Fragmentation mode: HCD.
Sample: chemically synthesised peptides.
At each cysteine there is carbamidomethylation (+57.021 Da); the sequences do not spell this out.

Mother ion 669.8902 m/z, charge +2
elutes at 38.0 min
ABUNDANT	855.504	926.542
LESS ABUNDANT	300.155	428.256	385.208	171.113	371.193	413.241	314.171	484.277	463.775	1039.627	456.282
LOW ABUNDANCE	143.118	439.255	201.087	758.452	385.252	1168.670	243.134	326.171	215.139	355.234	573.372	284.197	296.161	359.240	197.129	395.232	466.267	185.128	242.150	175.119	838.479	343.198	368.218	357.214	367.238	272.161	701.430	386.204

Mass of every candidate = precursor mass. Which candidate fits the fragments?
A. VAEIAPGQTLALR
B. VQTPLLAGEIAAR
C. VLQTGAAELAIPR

The answer is A.

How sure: 99%
Peak assignments: 143.118 = a2, 171.113 = b2, 175.119 = y1, 185.128 = int. IA, 197.129 = int. TL-H2O, 201.087 = int. AE, 215.139 = int. TL, 243.134 = int. EI, 272.161 = a3, 296.161 = int. AEI-H2O, 300.155 = b3, 314.171 = int. AEI, 343.198 = int. QTL, 359.240 = y3, 385.208 = int. AEIA, 395.232 = b4-H2O, 413.241 = b4, 428.256 = y8^2, 456.282 = a5, 463.775 = y9^2, 466.267 = b5-H2O, 484.277 = b5, 573.372 = y5, 701.430 = y6, 758.452 = y7, 838.479 = y8-NH3, 855.504 = y8, 926.542 = y9, 1039.627 = y10, 1168.670 = y11